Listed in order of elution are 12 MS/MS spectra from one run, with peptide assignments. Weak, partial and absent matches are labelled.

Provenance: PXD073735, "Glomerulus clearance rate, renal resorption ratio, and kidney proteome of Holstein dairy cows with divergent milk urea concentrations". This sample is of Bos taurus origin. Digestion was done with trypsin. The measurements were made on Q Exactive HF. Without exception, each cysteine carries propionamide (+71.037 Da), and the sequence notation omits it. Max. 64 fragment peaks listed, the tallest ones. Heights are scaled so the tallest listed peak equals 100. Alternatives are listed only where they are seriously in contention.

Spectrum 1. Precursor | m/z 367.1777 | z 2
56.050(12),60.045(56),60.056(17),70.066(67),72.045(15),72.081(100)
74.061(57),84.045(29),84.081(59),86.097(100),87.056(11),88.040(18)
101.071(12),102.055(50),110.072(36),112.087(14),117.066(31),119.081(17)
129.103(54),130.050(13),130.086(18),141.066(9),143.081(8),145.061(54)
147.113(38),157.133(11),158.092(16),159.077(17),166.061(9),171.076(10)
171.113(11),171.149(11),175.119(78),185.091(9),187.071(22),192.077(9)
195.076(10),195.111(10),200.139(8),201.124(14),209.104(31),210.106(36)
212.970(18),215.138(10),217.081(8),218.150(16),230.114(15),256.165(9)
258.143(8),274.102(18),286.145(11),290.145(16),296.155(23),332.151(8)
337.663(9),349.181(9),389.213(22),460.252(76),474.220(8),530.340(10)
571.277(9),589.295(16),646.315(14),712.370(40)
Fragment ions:
* 60.05 = a1
* 72.08 = imm. V
* 84.05 = imm. E-H2O
* 88.04 = imm. D
* 102.06 = imm. E
* 112.09 = imm. R-NH3
* 117.07 = a2
* 145.06 = b2
* 158.09 = y1-NH3
* 175.12 = y1
* 274.10 = b3
* 286.15 = y5-H2O++
* 290.15 = y2
* 389.21 = y3
* 460.25 = y4
* 571.28 = y5-H2O
* 589.30 = y5
* 646.32 = y6
Match: SGEAVDR
Confidence in the match: 99%
Calculated monoisotopic mass: 732.3402 Da; Intensity explained: 40%; Protein: Cullin 4A (CUL4A, F1N3S4); Position in protein: 207-213

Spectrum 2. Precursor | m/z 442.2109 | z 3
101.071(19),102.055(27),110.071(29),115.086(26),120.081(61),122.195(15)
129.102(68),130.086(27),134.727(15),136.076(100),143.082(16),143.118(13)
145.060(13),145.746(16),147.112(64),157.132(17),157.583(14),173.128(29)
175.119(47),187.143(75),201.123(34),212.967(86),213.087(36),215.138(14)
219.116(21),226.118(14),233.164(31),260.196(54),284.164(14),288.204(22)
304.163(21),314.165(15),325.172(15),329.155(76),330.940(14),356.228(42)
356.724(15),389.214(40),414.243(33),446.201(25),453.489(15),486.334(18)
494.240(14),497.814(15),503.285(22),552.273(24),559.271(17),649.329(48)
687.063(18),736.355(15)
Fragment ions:
* 101.07 = imm. Q
* 115.09 = a2
* 129.10 = y1-H2O
* 130.09 = y1-NH3
* 136.08 = imm. Y
* 143.08 = b2
* 147.11 = y1
* 226.12 = b3-H2O
* 325.17 = y6++
* 389.21 = y4
* 446.20 = b5-H2O
* 552.27 = y5
* 649.33 = y6
Match: AATGYPDPYGGQK
Confidence in the match: 90%
Calculated monoisotopic mass: 1323.6095 Da; Intensity explained: 32%; Protein: Epiplakin 1 (EPPK1, A0A3Q1LMV9); Position in protein: 117-129

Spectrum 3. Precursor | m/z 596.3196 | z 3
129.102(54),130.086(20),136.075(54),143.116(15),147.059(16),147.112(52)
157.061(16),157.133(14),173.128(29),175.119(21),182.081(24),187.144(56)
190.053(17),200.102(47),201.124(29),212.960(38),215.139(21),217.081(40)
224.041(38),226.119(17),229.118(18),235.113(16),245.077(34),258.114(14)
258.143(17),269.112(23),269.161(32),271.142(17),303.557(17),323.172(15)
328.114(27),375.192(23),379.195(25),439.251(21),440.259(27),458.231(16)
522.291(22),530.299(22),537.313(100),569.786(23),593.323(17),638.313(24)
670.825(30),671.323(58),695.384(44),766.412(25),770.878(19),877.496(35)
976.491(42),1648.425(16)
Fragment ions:
* 175.12 = y1
* 200.10 = b2
* 269.16 = y5++
* 271.14 = b3
* 323.17 = internal PPQ
* 440.26 = y4
* 537.31 = y5
* 638.31 = internal PPQTVD
* 695.38 = y7
* 766.41 = y8
Match: AQAPPQTVDIASAPPPAR
Confidence in the match: 90%
Calculated monoisotopic mass: 1785.9373 Da; Intensity explained: 25%; Protein: RAB20, member RAS onco family (RAB20, A0A3Q1LLL8); Position in protein: 195-212

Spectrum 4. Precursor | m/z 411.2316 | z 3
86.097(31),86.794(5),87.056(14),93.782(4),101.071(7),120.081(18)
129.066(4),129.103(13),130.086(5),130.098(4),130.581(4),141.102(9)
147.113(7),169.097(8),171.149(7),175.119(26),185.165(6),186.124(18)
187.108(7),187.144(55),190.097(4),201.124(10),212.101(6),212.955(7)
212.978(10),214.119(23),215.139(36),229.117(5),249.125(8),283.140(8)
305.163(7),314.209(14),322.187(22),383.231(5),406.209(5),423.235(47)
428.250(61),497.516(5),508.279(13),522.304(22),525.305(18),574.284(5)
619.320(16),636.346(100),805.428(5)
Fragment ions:
* 86.10 = imm. L/I
* 87.06 = imm. N
* 120.08 = imm. F
* 141.10 = internal PA-CO
* 169.10 = internal PA
* 175.12 = y1
* 186.12 = internal VN-CO
* 187.14 = a2
* 201.12 = internal VT
* 212.10 = internal NP
* 214.12 = internal VN
* 215.14 = b2
* 249.13 = internal TF
* 283.14 = internal NPA
* 305.16 = y2-NH3
* 314.21 = b3
* 322.19 = y2
* 406.21 = y3-NH3
* 423.24 = y3
* 428.25 = b4
* 508.28 = b5-NH3
* 522.30 = y4
* 525.31 = b5
* 619.32 = y5-NH3
* 636.35 = y5
Match: TLVNPANVTFR
Confidence in the match: 99%
Calculated monoisotopic mass: 1230.6721 Da; Intensity explained: 83%

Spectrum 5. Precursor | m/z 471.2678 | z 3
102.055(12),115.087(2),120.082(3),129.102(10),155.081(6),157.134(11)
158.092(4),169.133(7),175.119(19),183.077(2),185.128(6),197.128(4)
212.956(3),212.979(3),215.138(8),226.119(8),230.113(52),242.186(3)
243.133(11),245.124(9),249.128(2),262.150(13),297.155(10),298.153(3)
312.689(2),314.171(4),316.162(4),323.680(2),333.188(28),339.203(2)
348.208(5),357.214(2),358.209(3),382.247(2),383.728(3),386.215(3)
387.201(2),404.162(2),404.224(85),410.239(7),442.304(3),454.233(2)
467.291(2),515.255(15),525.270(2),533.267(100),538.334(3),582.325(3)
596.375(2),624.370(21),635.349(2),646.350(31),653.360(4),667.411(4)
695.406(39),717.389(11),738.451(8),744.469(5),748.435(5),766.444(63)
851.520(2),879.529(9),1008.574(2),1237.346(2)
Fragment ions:
* 102.06 = imm. E
* 155.08 = internal PG
* 157.13 = internal AL-CO
* 158.09 = y1-NH3
* 175.12 = y1
* 185.13 = internal AL
* 215.14 = internal LE-CO
* 226.12 = internal PGA
* 230.11 = internal AAS
* 242.19 = b2
* 243.13 = internal LE
* 245.12 = y2-NH3
* 262.15 = y2
* 297.16 = internal PGAA
* 312.69 = b6++
* 314.17 = internal ALE
* 316.16 = y3-NH3
* 323.68 = y6++
* 333.19 = y3
* 339.20 = b3-H2O
* 348.21 = b7++
* 357.21 = b3
* 383.73 = b8++
* 386.22 = y4-H2O
* 387.20 = y4-NH3
* 404.22 = y4
* 410.24 = internal PGAAL
* 515.26 = y5-H2O
* 533.27 = y5
* 596.38 = a6
* 624.37 = b6
* 646.35 = y6
* 667.41 = a7
* 695.41 = b7
* 717.39 = y7
* 738.45 = a8
* 748.44 = b8-H2O
* 766.44 = b8
* 879.53 = b9
* 1008.57 = b10
Match: KLDLPGAALEAASR
Confidence in the match: 99%
Calculated monoisotopic mass: 1410.7831 Da; Intensity explained: 89%; Protein: Beta-ureidopropionase 1 (UPB1, A0A3Q1MFR9); Position in protein: 36-49

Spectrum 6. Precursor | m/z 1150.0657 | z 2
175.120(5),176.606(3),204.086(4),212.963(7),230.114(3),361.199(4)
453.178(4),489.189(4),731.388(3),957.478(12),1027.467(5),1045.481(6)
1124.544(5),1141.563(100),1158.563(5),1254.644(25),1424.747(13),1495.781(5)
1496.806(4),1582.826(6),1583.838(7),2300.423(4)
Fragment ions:
* 175.12 = y1
* 361.20 = y2
* 731.39 = y5
* 957.48 = y7
* 1027.47 = b11-H2O
* 1045.48 = b11
* 1124.54 = y9-NH3
* 1141.56 = y9
* 1158.56 = b12
* 1254.64 = y10
* 1424.75 = y12
* 1495.78 = y13
* 1582.83 = y14
* 1583.84 = y14 isotope
Match: VEGSSQESAGLIPSPELQEWR
Confidence in the match: 90%
Calculated monoisotopic mass: 2298.1128 Da; Intensity explained: 86%; Protein: 55 kDa erythrocyte membrane protein (MPP1, Q17QN6); Position in protein: 207-227

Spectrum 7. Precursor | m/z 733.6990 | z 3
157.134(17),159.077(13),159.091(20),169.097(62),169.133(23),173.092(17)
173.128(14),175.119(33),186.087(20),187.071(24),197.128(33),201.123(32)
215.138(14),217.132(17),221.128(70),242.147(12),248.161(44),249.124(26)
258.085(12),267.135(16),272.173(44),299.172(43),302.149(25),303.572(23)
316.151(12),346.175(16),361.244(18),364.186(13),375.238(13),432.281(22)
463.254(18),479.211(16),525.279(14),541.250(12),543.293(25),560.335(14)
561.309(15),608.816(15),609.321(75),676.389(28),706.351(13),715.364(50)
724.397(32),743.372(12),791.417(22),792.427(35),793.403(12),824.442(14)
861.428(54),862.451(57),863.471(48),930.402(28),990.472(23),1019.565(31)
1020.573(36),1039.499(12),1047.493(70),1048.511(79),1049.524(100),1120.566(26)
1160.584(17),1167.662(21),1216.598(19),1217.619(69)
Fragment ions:
* 173.09 = b2
* 242.15 = internal AGL
* 248.16 = y2
* 302.15 = b3-H2O
* 316.15 = internal SLD
* 346.18 = internal LYS-H2O
* 361.24 = y3
* 364.19 = internal LYS
* 432.28 = y4
* 479.21 = internal YSLD
* 543.29 = b6-H2O
* 560.34 = y5
* 561.31 = b6
* 706.35 = b7-H2O
* 715.36 = y7-NH3
* 861.43 = y8
* 990.47 = y9
* 1039.50 = b10
* 1047.49 = y10
* 1160.58 = y11
Match: ATFAGLYSLDLGEEGDQAITK
Confidence in the match: 99%
Calculated monoisotopic mass: 2198.0743 Da; Intensity explained: 26%; Protein: Glutathione synthetase (GSS, Q5EAC2); Position in protein: 333-353

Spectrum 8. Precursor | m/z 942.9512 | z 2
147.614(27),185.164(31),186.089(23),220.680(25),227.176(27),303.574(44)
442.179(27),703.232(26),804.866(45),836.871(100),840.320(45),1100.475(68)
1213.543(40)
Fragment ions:
* 185.16 = a2
* 836.87 = y14++
* 840.32 = y6
* 1100.48 = y8
* 1213.54 = y9
Match: VLPGSSMLFLCDM[+15.9949]QEK
Confidence in the match: 90%
Calculated monoisotopic mass: 1883.8831 Da; Intensity explained: 54%; Protein: Isochorismatase domain-containing protein 2 (ISOC2, Q32KX0); Position in protein: 11-26

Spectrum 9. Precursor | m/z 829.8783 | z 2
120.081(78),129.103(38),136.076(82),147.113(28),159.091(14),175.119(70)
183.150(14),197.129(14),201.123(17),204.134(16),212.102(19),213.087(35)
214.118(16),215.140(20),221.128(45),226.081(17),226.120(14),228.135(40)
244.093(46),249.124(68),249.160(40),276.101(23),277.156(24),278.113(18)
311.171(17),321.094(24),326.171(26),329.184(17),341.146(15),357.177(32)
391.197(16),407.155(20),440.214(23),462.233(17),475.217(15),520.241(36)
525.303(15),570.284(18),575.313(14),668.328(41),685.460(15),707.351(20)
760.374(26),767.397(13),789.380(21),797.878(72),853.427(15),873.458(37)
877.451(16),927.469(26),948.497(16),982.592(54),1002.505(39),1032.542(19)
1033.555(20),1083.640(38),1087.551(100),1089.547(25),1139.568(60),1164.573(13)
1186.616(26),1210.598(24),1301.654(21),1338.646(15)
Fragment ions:
* 120.08 = imm. F
* 136.08 = imm. Y
* 175.12 = y1
* 321.09 = b2
* 570.28 = y8++
* 760.37 = y5
* 797.88 = parent-CH4SO++
* 873.46 = y6
* 1002.51 = y7
* 1139.57 = y8
* 1210.60 = y9
* 1338.65 = y10
Match: [+42.0106]-MM[+15.9949]QAHELFQYFR
Confidence in the match: 85%
Lower-ranked matches: [+42.0106]-M[+15.9949]MQAHELFQYFR (15%)
Positional isomers that this scan does not fully resolve.
Calculated monoisotopic mass: 1657.7381 Da; Intensity explained: 29%; Protein: Long-chain-fatty-acid--CoA ligase (ACSL1, A0AAA9TPD6); Position in protein: 71-82
Further peaks fit a co-eluting peptide: TFVNITPAEVGILVGK [z=2] - y1 147.11, y2 204.13, b2 249.12, b4 462.23, b5 575.31, y7 685.46, y10 982.59, y11 1083.64

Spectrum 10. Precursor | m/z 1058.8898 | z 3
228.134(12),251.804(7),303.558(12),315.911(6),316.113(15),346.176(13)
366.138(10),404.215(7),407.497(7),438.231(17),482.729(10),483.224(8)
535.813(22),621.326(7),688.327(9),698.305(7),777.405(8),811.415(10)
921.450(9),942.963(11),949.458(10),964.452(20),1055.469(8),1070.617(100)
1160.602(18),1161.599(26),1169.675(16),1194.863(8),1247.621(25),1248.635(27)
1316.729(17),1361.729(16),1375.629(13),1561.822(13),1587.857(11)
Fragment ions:
* 346.18 = b3-H2O
* 535.81 = y10++
* 777.41 = b7
* 949.46 = b9
* 1070.62 = y10
* 1169.68 = y11
* 1316.73 = y12
* 1375.63 = b13
* 1587.86 = y15
Match: VTYLTAQGDPAEEVLGTIM[+15.9949]VPGSQNTLLLK
Confidence in the match: 60%

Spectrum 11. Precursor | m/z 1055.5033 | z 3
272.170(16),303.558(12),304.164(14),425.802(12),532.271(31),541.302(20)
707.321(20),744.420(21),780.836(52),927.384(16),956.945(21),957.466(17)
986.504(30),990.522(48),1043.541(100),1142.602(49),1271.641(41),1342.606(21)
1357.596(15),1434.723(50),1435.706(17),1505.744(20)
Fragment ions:
* 304.16 = y2
* 532.27 = y4
* 707.32 = b13++
* 744.42 = y6
* 780.84 = b14++
* 927.38 = b8
* 986.50 = y8
* 1043.54 = y9
* 1142.60 = y10
* 1271.64 = y11
* 1342.61 = b12
* 1434.72 = y12
* 1505.74 = y13
Match: SGPQQEHYSSLQAM[+15.9949]VAYEVGNQLVDLER
Confidence in the match: 90%
Calculated monoisotopic mass: 3163.4880 Da; Intensity explained: 72%; Protein: Ceramide-1-phosphate transfer protein (CPTP, Q0VCQ0); Position in protein: 69-96

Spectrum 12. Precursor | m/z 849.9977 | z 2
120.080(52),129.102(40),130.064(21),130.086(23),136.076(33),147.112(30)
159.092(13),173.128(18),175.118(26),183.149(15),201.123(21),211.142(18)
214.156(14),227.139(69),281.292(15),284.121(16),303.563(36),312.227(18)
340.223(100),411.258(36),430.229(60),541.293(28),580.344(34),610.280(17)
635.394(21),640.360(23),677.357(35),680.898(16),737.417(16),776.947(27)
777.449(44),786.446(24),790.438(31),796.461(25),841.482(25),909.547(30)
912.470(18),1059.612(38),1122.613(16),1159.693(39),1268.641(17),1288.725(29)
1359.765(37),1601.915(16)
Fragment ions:
* 129.10 = y1-H2O
* 130.09 = y1-NH3
* 147.11 = y1
* 183.15 = internal PL-CO
* 211.14 = internal PL
* 227.14 = b2
* 284.12 = internal PAD
* 312.23 = a3
* 340.22 = b3
* 411.26 = b4
* 430.23 = y4
* 580.34 = y10++
* 635.39 = b11++
* 640.36 = y6
* 677.36 = b6
* 776.95 = b14++
* 777.45 = b14++ isotope
* 790.44 = b7
* 796.46 = y7
* 841.48 = parent-NH3++
* 909.55 = y8
* 1059.61 = b9
* 1159.69 = y10
* 1288.73 = y11
* 1359.77 = y12
Match: [+42.0106]-ALLAEHLLRPLPADK
Confidence in the match: 99%
Calculated monoisotopic mass: 1697.9828 Da; Intensity explained: 67%; Protein: Glycolipid transfer protein (GLTP, P68265); Position in protein: 2-16